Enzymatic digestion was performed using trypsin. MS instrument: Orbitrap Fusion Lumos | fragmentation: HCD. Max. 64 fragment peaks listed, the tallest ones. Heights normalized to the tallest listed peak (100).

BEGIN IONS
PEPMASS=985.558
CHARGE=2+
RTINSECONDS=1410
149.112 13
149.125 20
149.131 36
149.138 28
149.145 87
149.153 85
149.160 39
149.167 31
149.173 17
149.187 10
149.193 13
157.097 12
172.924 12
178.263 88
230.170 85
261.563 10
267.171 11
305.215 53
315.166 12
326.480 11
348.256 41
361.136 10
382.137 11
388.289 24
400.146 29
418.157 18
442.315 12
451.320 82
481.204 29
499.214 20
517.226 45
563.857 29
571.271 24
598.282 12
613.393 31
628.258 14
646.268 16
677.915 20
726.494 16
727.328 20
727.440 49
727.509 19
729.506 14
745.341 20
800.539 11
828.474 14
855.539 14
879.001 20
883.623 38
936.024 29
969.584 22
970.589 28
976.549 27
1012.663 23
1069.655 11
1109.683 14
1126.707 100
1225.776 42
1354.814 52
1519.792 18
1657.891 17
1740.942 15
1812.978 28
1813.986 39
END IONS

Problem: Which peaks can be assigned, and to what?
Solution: 451.32 -> y1, 883.62 -> y2, 1012.66 -> y3, 1126.71 -> y4, 1225.78 -> y5, 1354.81 -> y6, 677.92 -> y6(2+), 727.44 -> y7(2+), 828.47 -> y9(2+), 879.00 -> y10(2+), 936.02 -> y12(2+), 157.10 -> b2, 315.17 -> b4, 517.23 -> b6, 745.34 -> b8, 1519.79 -> b12, 1109.68 -> y4-NH3, 499.21 -> b6-H2O, 598.28 -> b7-H2O, 727.33 -> b8-H2O, 976.55 -> precursor-H2O(2+), 361.14 -> internal GTSD, 305.22 -> tag ion

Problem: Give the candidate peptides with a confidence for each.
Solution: VGGTSDVEVNEK(tmtpro)K(tmtpro)
Certainty: secure, 99%

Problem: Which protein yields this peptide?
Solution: 60 kDa heat shock protein, mitochondrial (Hspd1, P63038), residues 406 to 418.

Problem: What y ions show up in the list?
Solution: y1, y2, y3, y4, y5, y6, y7, y9, y10 and y12.

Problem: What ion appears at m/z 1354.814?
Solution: What appears at m/z 1354.814 is y6, namely the last 6 residues (EVNEKK), charge 1+.

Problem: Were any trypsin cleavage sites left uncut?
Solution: Missed cleavage count: 1; located after K12.